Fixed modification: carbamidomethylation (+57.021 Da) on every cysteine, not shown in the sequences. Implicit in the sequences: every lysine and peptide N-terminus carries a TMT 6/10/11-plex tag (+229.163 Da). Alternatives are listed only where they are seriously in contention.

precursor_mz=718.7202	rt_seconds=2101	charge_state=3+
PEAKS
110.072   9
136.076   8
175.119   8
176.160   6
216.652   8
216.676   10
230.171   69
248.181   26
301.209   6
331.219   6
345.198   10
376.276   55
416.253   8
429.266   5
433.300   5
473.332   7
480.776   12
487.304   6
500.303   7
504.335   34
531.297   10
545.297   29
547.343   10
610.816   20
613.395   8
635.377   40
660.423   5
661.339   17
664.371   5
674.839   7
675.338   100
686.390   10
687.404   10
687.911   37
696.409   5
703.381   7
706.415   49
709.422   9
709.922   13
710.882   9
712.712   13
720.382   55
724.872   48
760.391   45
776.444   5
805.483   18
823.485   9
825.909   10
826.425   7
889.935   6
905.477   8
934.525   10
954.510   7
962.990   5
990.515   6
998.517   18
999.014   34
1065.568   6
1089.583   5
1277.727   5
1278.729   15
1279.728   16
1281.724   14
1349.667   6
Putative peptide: DKEEEMEVAMQK [high]
Elemental formula: C83[13C]12H159N18[15N]3O30S2; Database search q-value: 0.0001; From protein: Serine/threonine-protein kinase MRCK beta (Cdc42bpb, Q7TT49); Species: Rattus norvegicus; Measured neutral mass: 2153.139 Da
Labelled peaks: {"376.276": "y1 +K", "504.335": "y2 +Q", "635.377": "y3 +M", "706.415": "y4 +A", "805.483": "y5 +V", "934.525": "y6 +E", "1065.568": "y7 +M", "905.477": "y11++", "345.198": "b1 +D", "416.253": "b3++ +KE", "480.776": "b4++ +E", "1089.583": "b5 +E", "545.297": "b5++", "610.816": "b6++ +M", "1349.667": "b7 +E", "675.338": "b7++", "724.872": "b8++ +V", "760.391": "b9++ +A", "825.909": "b10++ +M", "889.935": "b11++ +Q", "487.304": "y2-NH3", "712.712": "precursor-H2O+++", "230.171": "intact tag"}

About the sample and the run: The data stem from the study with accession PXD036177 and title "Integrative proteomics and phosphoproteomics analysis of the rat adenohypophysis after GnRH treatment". Taxonomy: Rattus norvegicus. Experimental condition: material: adenohypophysis; multiplexed conditions: negative control and GnRH (gonadorelin) treated. Digestion of the proteins employed trypsin. The instrument in this experiment was Q Exactive HF; ions were fragmented by HCD.